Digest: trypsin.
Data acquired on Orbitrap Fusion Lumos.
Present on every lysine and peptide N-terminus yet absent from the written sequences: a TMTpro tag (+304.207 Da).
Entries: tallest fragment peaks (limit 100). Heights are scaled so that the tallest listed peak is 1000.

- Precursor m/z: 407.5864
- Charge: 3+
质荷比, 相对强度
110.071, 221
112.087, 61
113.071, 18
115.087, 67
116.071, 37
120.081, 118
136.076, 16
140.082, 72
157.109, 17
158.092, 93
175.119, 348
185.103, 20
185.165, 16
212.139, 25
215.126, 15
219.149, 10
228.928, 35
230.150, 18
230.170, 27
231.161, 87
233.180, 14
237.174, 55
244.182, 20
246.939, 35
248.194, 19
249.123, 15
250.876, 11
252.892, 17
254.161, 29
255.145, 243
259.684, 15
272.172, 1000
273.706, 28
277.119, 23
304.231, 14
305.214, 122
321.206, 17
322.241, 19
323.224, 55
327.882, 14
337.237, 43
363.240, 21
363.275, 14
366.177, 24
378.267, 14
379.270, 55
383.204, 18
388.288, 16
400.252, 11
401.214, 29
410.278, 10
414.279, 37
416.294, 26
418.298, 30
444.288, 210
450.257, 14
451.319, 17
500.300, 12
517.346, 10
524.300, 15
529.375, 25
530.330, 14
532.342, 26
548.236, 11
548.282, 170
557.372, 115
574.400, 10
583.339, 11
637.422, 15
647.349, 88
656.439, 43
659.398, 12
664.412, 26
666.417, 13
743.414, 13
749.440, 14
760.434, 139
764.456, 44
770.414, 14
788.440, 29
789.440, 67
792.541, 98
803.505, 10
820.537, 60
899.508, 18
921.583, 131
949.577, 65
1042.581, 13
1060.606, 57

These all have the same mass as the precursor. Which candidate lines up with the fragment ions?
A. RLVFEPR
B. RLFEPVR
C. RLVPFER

A, peptide RLVFEPR.

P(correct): 99%
Peak assignments: 112.087 [Imm-R-NH3], 120.081 [Imm-F], 157.109 [y1-H2O], 158.092 [y1-NH3], 175.119 [y1], 231.161 [b1++], 249.123 [FE-CO internal], 254.161 [y2-H2O], 255.145 [y2-NH3], 272.172 [y2], 277.119 [FE internal], 305.214 [cleaved tag], 337.237 [b3++], 383.204 [y3-H2O], 401.214 [y3], 548.282 [y4], 557.372 [b2-NH3], 574.400 [b2], 647.349 [y5], 656.439 [b3-NH3], 743.414 [y6-NH3], 760.434 [y6], 792.541 [a4], 803.505 [b4-NH3], 820.537 [b4], 921.583 [a5], 949.577 [b5]